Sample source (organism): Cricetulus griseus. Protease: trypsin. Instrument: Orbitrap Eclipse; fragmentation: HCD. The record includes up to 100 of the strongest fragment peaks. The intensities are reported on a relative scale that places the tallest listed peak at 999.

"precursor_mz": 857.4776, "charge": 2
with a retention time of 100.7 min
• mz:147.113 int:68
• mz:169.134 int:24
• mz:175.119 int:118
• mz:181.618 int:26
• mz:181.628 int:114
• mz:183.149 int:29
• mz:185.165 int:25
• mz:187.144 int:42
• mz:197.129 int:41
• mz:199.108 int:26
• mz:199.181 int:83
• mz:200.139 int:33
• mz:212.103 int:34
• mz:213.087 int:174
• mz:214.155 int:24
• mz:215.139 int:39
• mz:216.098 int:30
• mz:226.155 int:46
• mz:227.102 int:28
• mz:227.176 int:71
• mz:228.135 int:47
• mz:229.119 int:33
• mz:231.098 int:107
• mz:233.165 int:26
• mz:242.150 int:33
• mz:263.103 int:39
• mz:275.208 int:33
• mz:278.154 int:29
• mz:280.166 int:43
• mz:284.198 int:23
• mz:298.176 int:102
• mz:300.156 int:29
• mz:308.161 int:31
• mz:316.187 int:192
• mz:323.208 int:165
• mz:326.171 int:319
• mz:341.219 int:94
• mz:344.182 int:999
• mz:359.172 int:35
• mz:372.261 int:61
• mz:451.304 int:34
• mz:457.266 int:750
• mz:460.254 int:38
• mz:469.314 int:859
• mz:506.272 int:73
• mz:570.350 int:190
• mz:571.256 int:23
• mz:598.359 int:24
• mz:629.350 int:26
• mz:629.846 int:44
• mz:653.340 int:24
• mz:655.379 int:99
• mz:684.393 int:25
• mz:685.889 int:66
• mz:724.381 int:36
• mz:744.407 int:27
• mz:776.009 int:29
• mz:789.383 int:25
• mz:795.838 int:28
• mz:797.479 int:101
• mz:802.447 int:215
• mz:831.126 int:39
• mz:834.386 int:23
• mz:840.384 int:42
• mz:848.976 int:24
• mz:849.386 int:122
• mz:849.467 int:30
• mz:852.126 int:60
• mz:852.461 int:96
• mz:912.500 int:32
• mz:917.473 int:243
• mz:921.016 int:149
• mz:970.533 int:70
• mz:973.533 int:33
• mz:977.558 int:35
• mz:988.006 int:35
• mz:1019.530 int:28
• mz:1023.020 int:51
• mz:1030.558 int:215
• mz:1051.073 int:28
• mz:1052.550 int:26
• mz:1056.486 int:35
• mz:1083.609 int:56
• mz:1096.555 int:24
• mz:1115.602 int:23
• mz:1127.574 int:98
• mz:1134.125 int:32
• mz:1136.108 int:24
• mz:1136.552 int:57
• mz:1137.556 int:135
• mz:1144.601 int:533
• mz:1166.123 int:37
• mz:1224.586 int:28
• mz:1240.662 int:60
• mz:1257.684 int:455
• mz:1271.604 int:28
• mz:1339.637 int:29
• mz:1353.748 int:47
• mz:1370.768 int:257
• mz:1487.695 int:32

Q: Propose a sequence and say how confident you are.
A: (ac)-STILLNLDFGEPPKK, 0.99

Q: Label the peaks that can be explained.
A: 147.113 = y1+, 275.208 = y2+, 372.261 = y3+, 469.314 = y4+, 598.359 = y5+, 655.379 = y6+, 802.447 = y7+, 917.473 = y8+, 1030.558 = y9+, 1144.601 = y10+, 1257.684 = y11+, 629.350 = y11++, 1370.768 = y12+, 685.889 = y12++, 231.098 = b2+, 344.182 = b3+, 457.266 = b4+, 570.350 = b5+, 684.393 = b6+, 797.479 = b7+, 912.500 = b8+, 451.304 = y4-H2O+, 1127.574 = y10-NH3+, 1240.662 = y11-NH3+, 1353.748 = y12-NH3+, 213.087 = b2-H2O+, 326.171 = b3-H2O+, 316.187 = a3+, 187.144 = int. TI-CO, 197.129 = int. TI-H2O, 199.108 = int. EP-CO, 199.181 = int. IL-CO, 200.139 = int. LN-CO, 215.139 = int. TI, 226.155 = int. PK, 227.102 = int. EP, 227.176 = int. IL, 228.135 = int. LN, 229.119 = int. LD, 323.208 = int. PPK, 341.219 = int. LLN
Likely also present: FDLNSPWEAFPAYR, charge 2, m/z 856.91; its peaks: 175.119 = y1+, 263.103 = b2+, 506.272 = y4+, 653.340 = y5+, 724.381 = y6+, 1136.552 = y9+